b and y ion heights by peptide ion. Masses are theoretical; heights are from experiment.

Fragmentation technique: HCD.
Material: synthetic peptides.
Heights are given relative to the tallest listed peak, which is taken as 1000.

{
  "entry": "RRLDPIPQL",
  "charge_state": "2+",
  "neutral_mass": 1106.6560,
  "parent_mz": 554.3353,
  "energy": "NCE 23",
  "mz_array": [541.320, 567.350, 357.213, 488.788, 751.457, 376.232, 132.102, 260.160, 313.210],
  "intensity_array": [1000, 745, 595, 277, 162, 69, 26, 25, 22],
  "ion": ["b(4)", "y(5)", "y(3)", "b(8)^2+", "b(6)", "b(6)^2+", "y(1)", "y(2)", "b(2)"]
}

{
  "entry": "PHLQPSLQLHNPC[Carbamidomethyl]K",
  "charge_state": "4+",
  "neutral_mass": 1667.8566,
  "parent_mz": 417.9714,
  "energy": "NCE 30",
  "mz_array": [235.119, 404.196, 505.266, 518.239, 476.262, 147.113, 768.382, 348.203, 548.782, 655.298, 597.308, 398.541, 238.634, 307.143, 896.441, 328.153, 576.320, 448.724, 384.695],
  "intensity_array": [1000, 339, 206, 204, 187, 175, 174, 172, 168, 166, 158, 115, 109, 95, 77, 76, 63, 30, 25],
  "ion": ["b(2)", "y(3)", "y(8)^2+", "y(4)", "b(4)", "y(1)", "y(6)", "b(3)", "y(9)^2+", "y(5)", "y(10)^2+", "y(10)^3+", "b(4)^2+", "y(2)", "y(7)", "y(5)^2+", "b(10)^2+", "y(7)^2+", "y(6)^2+"]
}

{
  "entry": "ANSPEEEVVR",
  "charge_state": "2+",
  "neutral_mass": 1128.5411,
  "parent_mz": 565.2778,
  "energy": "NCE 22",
  "mz_array": [857.436, 472.738, 429.222, 944.468, 186.087, 273.119, 760.384, 631.341, 175.119, 502.298, 274.187, 373.256, 529.759, 955.437, 856.368, 499.215],
  "intensity_array": [1000, 922, 814, 546, 451, 433, 135, 104, 100, 94, 85, 65, 65, 28, 10, 7],
  "ion": ["y(7)", "y(8)^2+", "y(7)^2+", "y(8)", "b(2)", "b(3)", "y(6)", "y(5)", "y(1)", "y(4)", "y(2)", "y(3)", "y(9)^2+", "b(9)", "b(8)", "b(5)"]
}

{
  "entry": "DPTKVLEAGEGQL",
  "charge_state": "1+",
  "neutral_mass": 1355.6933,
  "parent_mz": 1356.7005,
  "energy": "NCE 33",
  "mz_array": [541.298, 654.382, 442.230, 854.462, 783.425, 314.135, 1241.674, 1040.526, 1225.606, 911.483, 574.283, 1043.573, 816.410, 213.087, 1097.547, 703.326, 1144.621, 915.478, 503.246, 260.160, 317.182],
  "intensity_array": [1000, 661, 610, 563, 560, 370, 355, 298, 208, 171, 160, 139, 134, 120, 113, 77, 57, 49, 48, 28, 28],
  "ion": ["b(5)", "b(6)", "b(4)", "b(8)", "b(7)", "b(3)", "y(12)", "b(10)", "b(12)", "b(9)", "y(6)", "y(10)", "y(8)", "b(2)", "b(11)", "y(7)", "y(11)", "y(9)", "y(5)", "y(2)", "y(3)"]
}

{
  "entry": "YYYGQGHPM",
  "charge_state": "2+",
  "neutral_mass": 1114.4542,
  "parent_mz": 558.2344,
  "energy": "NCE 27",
  "mz_array": [789.335, 626.271, 327.134, 952.398, 247.111, 441.191, 395.171, 569.250, 476.703, 384.170, 490.197, 869.358, 285.129, 547.219],
  "intensity_array": [1000, 385, 330, 161, 114, 72, 51, 44, 32, 30, 19, 17, 13, 4],
  "ion": ["y(7)", "y(6)", "b(2)", "y(8)", "y(2)", "y(4)", "y(7)^2+", "y(5)", "y(8)^2+", "y(3)", "b(3)", "b(7)", "y(5)^2+", "b(4)"]
}

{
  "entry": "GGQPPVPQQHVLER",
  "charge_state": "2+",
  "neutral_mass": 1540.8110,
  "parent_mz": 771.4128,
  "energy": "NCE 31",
  "mz_array": [650.362, 1006.543, 1202.664, 1299.717, 503.775, 243.109, 536.283, 340.162, 175.119, 653.373, 115.050, 516.314, 601.836, 1105.611, 304.162, 417.246, 781.432, 1125.580, 909.490],
  "intensity_array": [1000, 483, 165, 112, 108, 68, 59, 41, 38, 23, 22, 22, 22, 20, 19, 11, 11, 9, 8],
  "ion": ["y(11)^2+", "y(8)", "y(10)", "y(11)", "y(8)^2+", "b(3)", "b(6)", "b(4)", "y(1)", "y(5)", "b(2)", "y(4)", "y(10)^2+", "y(9)", "y(2)", "y(3)", "y(6)", "b(11)", "y(7)"]
}

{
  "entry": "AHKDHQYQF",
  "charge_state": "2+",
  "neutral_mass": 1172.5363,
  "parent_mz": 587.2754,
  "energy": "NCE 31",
  "mz_array": [209.103, 440.707, 504.736, 965.448, 880.406, 589.284, 717.343],
  "intensity_array": [1000, 624, 600, 335, 280, 249, 245],
  "ion": ["b(2)", "b(7)^2+", "b(8)^2+", "y(7)", "b(7)", "b(5)", "b(6)"]
}

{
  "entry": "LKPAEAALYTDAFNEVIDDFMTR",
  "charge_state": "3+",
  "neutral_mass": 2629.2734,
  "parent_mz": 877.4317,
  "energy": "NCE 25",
  "mz_array": [897.413, 784.329, 996.482, 817.907, 1239.567, 1125.525, 587.311, 669.302, 867.441, 1244.652, 794.477, 1391.721, 753.385, 554.276, 276.167, 407.207, 1173.615, 242.186, 622.830, 1386.636, 620.287, 957.540, 175.119, 923.983, 479.274, 696.364],
  "intensity_array": [1000, 573, 488, 302, 246, 201, 141, 135, 131, 131, 123, 122, 110, 101, 94, 80, 80, 76, 75, 73, 70, 69, 58, 48, 43, 38],
  "ion": ["y(7)", "y(6)", "y(8)", "b(15)^2+", "y(10)", "y(9)", "b(11)^2+", "y(5)", "b(16)^2+", "b(12)", "b(8)", "b(13)", "b(14)^2+", "y(4)", "y(2)", "y(3)", "b(11)", "b(2)", "b(12)^2+", "y(11)", "y(10)^2+", "b(9)", "y(1)", "b(17)^2+", "b(9)^2+", "b(13)^2+"]
}

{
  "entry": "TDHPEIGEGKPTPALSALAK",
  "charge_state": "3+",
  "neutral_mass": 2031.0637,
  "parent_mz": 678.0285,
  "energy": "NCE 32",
  "mz_array": [968.578, 770.477, 354.141, 839.972, 147.113, 936.406, 385.742, 693.320, 218.150, 879.384, 1064.501, 484.792, 580.236, 489.303, 851.426, 726.925],
  "intensity_array": [1000, 942, 725, 581, 371, 326, 263, 249, 232, 213, 121, 112, 104, 103, 88, 81],
  "ion": ["y(10)", "y(8)", "b(3)", "y(17)^2+", "y(1)", "b(9)", "y(8)^2+", "b(6)", "y(2)", "b(8)", "b(10)", "y(10)^2+", "b(5)", "y(5)", "b(17)^2+", "y(15)^2+"]
}